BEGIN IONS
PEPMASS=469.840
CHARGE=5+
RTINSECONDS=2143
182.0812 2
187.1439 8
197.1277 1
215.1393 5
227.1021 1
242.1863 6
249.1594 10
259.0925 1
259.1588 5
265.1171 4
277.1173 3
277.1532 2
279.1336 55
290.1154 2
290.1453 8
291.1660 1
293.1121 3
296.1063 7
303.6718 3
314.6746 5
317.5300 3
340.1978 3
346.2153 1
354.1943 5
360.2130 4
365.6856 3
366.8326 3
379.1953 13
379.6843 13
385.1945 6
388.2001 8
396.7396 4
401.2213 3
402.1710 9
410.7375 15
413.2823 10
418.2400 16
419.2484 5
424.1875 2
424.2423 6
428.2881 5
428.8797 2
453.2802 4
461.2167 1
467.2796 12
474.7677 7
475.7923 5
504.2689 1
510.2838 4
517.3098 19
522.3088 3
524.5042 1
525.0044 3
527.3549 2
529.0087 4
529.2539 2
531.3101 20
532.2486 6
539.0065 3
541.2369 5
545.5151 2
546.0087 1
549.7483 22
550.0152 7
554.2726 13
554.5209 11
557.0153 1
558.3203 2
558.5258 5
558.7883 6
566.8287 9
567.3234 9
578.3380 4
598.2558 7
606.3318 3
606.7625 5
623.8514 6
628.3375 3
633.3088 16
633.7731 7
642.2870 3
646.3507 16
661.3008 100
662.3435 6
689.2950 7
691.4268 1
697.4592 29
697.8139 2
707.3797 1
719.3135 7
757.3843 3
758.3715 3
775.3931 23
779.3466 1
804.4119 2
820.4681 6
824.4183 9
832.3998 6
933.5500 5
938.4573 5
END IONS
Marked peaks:
- 775.3931: y6
- 549.7483: y8^2+
- 517.3098: y4
- 646.3507: y5
- 418.2400: y3
- 379.1953: y6-H2O^2+
- 379.6843: y6-NH3^2+
- 567.3234: b10^2+
- 388.2001: y6^2+
- 290.1453: y2
- 598.2558: y9-NH3^2+
- 633.7731: y10-NH3^2+
- 938.4573: y7
- 541.2369: y8-NH3^2+
- 606.7625: y9^2+
- 259.1588: y4^2+
- 314.6746: y5-H2O^2+
- 757.3843: y6-H2O
- 642.2870: y10^2+
- 758.3715: y6-NH3
- 366.8326: y8^3+
- 628.3375: y5-H2O
- 461.2167: y7-NH3^2+
Leading candidate: [Acetyl]-LTGIKHELQANC[Carbamidomethyl]YEEVKDR
Assignment confidence: firm
PTMs: acetylation on the N-terminus and carbamidomethylation on C12
Explained intensity: 27%
Cleavages seen: 9 of 18
From protein: Cofilin-1 (CFL1, P23528)
Protein positions: 128-146
Measured neutral mass: 2344.164 Da

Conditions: The sample derives from Homo sapiens. Sample conditions: material: exosomes (extracellular vesicles) from AML blasts; clinical group: acute myeloid leukemia; method: LC-MS/MS, Q Exactive. Proteolysis was carried out with trypsin. Fragmentation technique: HCD.